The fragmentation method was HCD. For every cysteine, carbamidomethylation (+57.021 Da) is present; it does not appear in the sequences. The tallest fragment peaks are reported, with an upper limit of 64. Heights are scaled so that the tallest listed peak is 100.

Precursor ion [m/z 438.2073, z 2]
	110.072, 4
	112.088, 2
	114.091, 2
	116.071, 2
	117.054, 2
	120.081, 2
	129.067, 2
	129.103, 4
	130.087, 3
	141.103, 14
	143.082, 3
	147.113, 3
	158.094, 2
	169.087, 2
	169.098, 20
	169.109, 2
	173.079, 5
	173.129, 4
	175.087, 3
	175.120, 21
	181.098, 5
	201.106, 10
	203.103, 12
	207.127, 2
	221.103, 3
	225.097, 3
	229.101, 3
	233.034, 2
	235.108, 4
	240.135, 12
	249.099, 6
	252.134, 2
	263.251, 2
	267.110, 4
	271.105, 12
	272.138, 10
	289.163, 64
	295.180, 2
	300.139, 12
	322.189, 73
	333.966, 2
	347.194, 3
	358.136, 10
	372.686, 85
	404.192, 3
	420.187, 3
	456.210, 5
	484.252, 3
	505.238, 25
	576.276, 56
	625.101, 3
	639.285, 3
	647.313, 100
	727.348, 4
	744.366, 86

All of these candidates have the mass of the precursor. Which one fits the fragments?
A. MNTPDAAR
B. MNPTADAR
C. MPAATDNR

C = MPAATDNR. b and y ions matched in the spectrum: 3 for A, 3 for B and 10 for C.

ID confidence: confident
What each peak is:
ion	m/z
R-NH3 immonium	112.09
internal-PA-CO	141.10
internal-AA	143.08
y1-NH3	158.09
internal-PA	169.10
y1	175.12
a2	201.11
b2	229.10
internal-PAA	240.14
y2	289.16
b3	300.14
y7++	372.69
y3	404.19
internal-PAATD	456.21
y4	505.24
y5	576.28
y6	647.31
y7	744.37